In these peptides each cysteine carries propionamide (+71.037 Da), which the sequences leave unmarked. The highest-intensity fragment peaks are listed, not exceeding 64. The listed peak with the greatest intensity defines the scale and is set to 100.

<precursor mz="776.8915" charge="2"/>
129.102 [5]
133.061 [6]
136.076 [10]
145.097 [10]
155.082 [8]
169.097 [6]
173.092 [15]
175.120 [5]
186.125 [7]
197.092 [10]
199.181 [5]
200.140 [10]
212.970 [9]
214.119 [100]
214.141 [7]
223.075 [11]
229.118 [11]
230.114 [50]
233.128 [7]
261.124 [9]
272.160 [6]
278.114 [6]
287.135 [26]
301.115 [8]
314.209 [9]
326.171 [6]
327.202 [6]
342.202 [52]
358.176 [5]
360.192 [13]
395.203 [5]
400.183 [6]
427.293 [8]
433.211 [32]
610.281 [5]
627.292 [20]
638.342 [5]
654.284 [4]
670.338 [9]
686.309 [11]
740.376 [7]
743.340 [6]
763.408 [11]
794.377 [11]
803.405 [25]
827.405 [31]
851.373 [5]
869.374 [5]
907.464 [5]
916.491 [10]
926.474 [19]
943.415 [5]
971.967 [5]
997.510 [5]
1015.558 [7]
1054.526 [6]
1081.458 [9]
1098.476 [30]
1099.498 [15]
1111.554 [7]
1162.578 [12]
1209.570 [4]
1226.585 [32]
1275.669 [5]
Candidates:
* LDIIPNSGGPGSSAGPN	0.90
Share of listed intensity explained: 27%; Cleavages seen: 8 of 16; Source protein: Protein NDRG1 (NDRG1, Q3SYX0); Position in protein: 362-378; Species: Bos taurus; Residues whose order the peaks leave open: L1-D2, P5-G9, P10-S13
Fragment annotation: b3 = 342.20, y2 = 230.11, y13 = 1098.48, y3 = 287.14, b2 = 229.12, y8 = 686.31, y13-NH3 = 1081.46, a3 = 314.21, y1 = 133.06, internal PGSSA = 400.18, y4 = 358.18, y11-H2O = 869.37

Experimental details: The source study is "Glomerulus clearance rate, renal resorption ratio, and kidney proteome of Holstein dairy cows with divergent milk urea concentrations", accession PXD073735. Sample source (organism): Bos taurus. Recorded for this sample: strain: German Holstein; material: kidney cortex and medulla; medium: total mixed ration, 15% crude protein. Enzymatic digestion was performed using trypsin. Spectra were acquired on Q Exactive HF.